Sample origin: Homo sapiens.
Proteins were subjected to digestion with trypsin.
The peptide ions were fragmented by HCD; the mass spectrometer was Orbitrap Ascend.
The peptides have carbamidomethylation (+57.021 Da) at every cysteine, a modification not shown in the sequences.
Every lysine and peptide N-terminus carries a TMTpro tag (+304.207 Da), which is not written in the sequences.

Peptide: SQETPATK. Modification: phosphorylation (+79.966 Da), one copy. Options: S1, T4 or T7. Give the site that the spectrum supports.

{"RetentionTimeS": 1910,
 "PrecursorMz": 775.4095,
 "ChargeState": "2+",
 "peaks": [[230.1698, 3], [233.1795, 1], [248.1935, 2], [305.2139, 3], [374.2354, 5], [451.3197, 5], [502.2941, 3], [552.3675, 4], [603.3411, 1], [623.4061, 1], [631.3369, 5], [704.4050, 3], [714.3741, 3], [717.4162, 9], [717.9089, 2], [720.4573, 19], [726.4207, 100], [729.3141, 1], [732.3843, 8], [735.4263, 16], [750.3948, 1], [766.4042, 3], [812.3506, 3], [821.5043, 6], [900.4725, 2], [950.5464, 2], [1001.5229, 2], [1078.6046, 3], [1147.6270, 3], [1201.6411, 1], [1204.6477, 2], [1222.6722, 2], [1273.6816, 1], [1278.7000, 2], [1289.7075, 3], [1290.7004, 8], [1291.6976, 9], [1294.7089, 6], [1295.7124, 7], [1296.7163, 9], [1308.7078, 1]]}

Evidence: y5 at 821.5043, y6 at 950.5464 and y7 at 1078.6046. Fits S1. Does not fit T4. S1, not T7, is consistent with y2 at 552.3675, y4 at 720.4573 and y5 at 821.5043. The peptide is S(+79.97)QETPATK, with the modification on S1.

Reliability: 0.99
Matched peaks: 726.4207 -> parent-H3PO4++ | 720.4573 -> y4 | 732.3843 -> b4-H3PO4 | 821.5043 -> y5 | 451.3197 -> y1 | 631.3369 -> b3-H3PO4 | 552.3675 -> y2 | 766.4042 -> parent-H2O++ | 305.2139 -> intact tag | 812.3506 -> b4-H2O | 1078.6046 -> y7 | 502.2941 -> b2-H3PO4 | 950.5464 -> y6 | 900.4725 -> b6-H3PO4 | 1001.5229 -> b7-H3PO4 | 729.3141 -> b3 | 623.4061 -> y3